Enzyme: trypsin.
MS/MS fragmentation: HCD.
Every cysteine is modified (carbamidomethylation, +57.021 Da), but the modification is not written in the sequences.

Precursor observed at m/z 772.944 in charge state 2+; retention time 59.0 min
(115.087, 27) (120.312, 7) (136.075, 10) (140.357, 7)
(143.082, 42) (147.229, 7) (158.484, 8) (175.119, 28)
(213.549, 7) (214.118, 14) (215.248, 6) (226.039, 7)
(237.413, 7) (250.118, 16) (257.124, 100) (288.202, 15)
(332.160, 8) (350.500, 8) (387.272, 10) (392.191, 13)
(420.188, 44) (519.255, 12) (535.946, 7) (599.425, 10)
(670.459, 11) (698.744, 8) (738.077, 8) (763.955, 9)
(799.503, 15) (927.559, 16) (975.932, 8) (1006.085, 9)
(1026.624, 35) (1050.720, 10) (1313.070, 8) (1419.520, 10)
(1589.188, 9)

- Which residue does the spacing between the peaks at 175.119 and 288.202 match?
  Observed difference: 113.083. Matching residue: leucine or isoleucine (L/I). Residue mass: 113.084.

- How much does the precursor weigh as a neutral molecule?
  Using (m/z − 1.00728) × 2, the mass is 1543.873 Da.

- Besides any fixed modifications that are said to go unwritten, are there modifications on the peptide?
  Yes. Modification entry: carbamylation on the N-terminus.

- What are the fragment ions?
  b2 = 257.124; b3 = 420.188; b1 = 143.082; y9 = 1026.624; y1 = 175.119; a1 = 115.087; y8 = 927.559; y2 = 288.202; y7 = 799.503; a3 = 392.191; b4 = 519.255; y6 = 670.459; y5 = 599.425; y3 = 387.272; imm. Y = 136.075

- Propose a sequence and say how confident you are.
  [Carbamyl]-VNYVVQEAIVVIR
Confidence in the match: near certain, 99%
Alternative assignments: nothing close

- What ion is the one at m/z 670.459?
  m/z 670.459 is assigned as y6, that is, the last 6 residues (AIVVIR), charge 1+.

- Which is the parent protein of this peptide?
  AP-2 complex subunit beta (AP2B1, P63010), residues 403 to 415.